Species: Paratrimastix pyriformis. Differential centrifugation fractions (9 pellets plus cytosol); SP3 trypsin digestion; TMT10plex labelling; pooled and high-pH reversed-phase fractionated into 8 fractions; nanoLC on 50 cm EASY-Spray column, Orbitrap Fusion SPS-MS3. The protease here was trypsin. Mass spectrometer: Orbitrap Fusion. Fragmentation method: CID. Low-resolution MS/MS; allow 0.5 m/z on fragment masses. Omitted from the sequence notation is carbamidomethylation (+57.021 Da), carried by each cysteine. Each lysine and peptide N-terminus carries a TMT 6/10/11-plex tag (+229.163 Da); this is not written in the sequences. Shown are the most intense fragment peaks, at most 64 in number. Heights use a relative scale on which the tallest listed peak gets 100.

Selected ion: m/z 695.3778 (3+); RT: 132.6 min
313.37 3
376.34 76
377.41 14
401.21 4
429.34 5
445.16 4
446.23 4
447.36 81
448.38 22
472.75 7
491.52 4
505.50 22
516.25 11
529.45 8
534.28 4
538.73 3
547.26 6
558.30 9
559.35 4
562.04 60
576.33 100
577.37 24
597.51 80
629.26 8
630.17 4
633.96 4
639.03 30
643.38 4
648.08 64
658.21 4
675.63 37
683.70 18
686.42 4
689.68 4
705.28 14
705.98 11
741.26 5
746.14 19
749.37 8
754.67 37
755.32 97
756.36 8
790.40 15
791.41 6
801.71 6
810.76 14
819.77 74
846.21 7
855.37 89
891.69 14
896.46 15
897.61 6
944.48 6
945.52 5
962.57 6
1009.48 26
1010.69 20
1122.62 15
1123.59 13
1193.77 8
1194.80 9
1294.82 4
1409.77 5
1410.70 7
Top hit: TTDFSDILATDVEAK
How sure: 0.99
Modifications: only the fixed ones
Molecular formula: C86[13C]8H152N18[15N]2O32
Calculated mass: 2083.1091 Da
Precursor error: +1.2 ppm
Intensity explained: 83%
Source protein: Nucleolar protein 58 (PAPYR_4660, A0ABQ8URK7)
Protein positions: 213-227
Species: Paratrimastix pyriformis
Cleavage: one end was not made by the enzyme
Peaks accounted for: [(376.34, "y1"), (377.41, "y1 isotope"), (429.34, "y2-H2O"), (447.36, "y2"), (448.38, "y2 isotope"), (505.50, "b7^2"), (547.26, "b3"), (558.30, "y3-H2O"), (562.04, "b8^2"), (576.33, "y3"), (577.37, "y3 isotope"), (597.51, "b9^2"), (639.03, "b10-H2O^2"), (643.38, "y10-H2O^2"), (648.08, "b10^2"), (675.63, "y4"), (689.68, "precursor-H2O^3"), (705.28, "b11^2"), (746.14, "b12-H2O^2"), (755.32, "b12^2"), (790.40, "y5"), (791.41, "y5 isotope"), (810.76, "b13-H2O^2"), (819.77, "b13^2"), (855.37, "b14^2"), (891.69, "y6"), (896.46, "b6"), (897.61, "b6 isotope"), (962.57, "y7"), (1009.48, "b7"), (1122.62, "b8"), (1123.59, "b8 isotope"), (1193.77, "b9"), (1294.82, "b10"), (1409.77, "b11")]